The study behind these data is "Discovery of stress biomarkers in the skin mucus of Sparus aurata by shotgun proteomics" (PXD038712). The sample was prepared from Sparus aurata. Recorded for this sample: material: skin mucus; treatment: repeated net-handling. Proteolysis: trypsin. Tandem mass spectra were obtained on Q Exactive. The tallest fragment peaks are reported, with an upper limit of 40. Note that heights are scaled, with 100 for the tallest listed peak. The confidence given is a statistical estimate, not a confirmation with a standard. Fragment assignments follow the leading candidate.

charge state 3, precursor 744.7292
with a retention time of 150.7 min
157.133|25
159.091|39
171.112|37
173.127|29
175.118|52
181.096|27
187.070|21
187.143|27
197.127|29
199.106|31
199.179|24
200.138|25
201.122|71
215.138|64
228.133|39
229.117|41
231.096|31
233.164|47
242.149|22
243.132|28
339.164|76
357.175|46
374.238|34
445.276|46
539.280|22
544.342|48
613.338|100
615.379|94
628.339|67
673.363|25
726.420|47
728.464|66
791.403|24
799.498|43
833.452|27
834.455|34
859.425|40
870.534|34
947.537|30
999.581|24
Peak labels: 215.138 -> a2+, 228.133 -> int. VAG, 242.149 -> int. AVA, 243.132 -> b2+, 339.164 -> b3-H2O+, 357.175 -> b3+, 374.238 -> y4+, 445.276 -> y5+, 539.280 -> b5-H2O+, 544.342 -> y6+, 615.379 -> y7+, 728.464 -> y8+, 799.498 -> y9+, 870.534 -> y10+, 999.581 -> y11+
Leading candidate: ELNLSFGEITEEAALAVAGAVK - 90%
Modified residues: none
Formula: C99H162N24O34
Theoretical neutral mass: 2231.1685 Da
Intensity explained: 42%
Backbone bonds with an ion: 10 of 21
Protein match: Ran GTPase-activating protein 1 (RANGAP1, A0A671W4I6)
Position in protein: 297-318
Neutral mass: 2231.166 Da
Residues whose order the peaks leave open: E1-L2, L4-E11, G19-K22